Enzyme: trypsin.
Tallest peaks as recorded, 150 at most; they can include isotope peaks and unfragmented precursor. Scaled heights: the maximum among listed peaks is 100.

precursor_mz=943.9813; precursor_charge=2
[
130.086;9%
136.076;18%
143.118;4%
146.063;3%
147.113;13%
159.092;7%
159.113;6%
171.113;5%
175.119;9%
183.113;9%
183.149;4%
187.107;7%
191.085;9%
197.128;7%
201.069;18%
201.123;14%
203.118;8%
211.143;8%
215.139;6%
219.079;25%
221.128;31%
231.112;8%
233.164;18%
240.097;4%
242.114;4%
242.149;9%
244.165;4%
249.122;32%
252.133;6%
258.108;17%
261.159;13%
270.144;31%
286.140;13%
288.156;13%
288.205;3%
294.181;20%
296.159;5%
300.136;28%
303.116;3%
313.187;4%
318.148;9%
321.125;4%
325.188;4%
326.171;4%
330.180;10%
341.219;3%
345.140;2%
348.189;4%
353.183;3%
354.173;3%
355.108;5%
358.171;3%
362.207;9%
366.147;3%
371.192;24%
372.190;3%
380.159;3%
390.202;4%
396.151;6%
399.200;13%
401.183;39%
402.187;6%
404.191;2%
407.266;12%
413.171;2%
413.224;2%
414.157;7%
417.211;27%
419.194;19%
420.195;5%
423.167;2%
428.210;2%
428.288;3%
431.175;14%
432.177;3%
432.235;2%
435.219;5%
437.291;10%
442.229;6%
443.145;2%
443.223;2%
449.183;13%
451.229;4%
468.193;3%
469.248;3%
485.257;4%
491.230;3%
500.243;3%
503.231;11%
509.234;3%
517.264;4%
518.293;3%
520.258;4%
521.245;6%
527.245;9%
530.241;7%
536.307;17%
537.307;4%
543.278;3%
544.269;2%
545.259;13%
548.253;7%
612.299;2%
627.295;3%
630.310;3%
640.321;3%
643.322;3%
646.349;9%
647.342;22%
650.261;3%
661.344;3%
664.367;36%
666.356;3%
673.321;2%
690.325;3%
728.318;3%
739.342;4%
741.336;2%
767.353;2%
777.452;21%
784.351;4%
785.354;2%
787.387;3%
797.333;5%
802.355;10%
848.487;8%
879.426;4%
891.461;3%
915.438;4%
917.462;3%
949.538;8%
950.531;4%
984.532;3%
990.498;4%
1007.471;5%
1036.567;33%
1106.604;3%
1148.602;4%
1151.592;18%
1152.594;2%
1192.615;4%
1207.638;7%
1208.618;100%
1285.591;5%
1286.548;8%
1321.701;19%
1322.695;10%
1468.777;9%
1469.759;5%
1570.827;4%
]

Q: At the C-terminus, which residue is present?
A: Lysine, symbol K.

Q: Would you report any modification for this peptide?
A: Yes; deamidation on N8.

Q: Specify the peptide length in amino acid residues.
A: 17 residues in total.

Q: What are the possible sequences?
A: MSVTFIGN[Deamidated]STAIQELFK (0.99)

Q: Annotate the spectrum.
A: y(1)-NH3 at 130.086, int IG-CO at 143.118, y(1) at 147.113, int SV-CO at 159.113, int IG at 171.113, int VT-H2O at 183.113, int SV at 187.107, a(2) at 191.085, b(2)-H2O at 201.069, int VT at 201.123, b(2) at 219.079, int TF-CO at 221.128, int TF-H2O at 231.112, int FI-CO at 233.164, int QE-H2O at 240.097, int IQ at 242.149, int TF at 249.122, int QE at 258.108, int FI at 261.159, int SVT-H2O at 270.144, int IGN[Deamidated] at 286.140, int SVT at 288.156, y(2) at 294.181, b(3)-H2O at 300.136, int AIQ at 313.187, b(3) at 318.148, int VTF-H2O at 330.180, int VTF at 348.189, int IQE-H2O at 353.183, int TFI at 362.207, int IQE at 371.192, int ELF-H2O at 372.190, int ELF at 390.202, b(4)-H2O at 401.183, b(4)-H2O M+1 at 402.187, y(3) at 407.266, b(4) at 419.194, b(4) M+1 at 420.195, int AIQE at 442.229, y(4)-H2O at 518.293, y(4) at 536.307, y(4) M+1 at 537.307, b(5)-H2O at 548.253, y(5)-H2O at 646.349, y(5)-NH3 at 647.342, y(5) at 664.367, y(6) at 777.452, y(7) at 848.487, y(8) at 949.538, y(9) at 1036.567, y(10) at 1151.592, y(10) M+1 at 1152.594, y(11) at 1208.618, y(12) at 1321.701, y(12) M+1 at 1322.695, y(13) at 1468.777

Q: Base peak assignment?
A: The annotation at m/z 1208.618 is y(11), which stands for the last 11 residues (GNSTAIQELFK), charge 1+.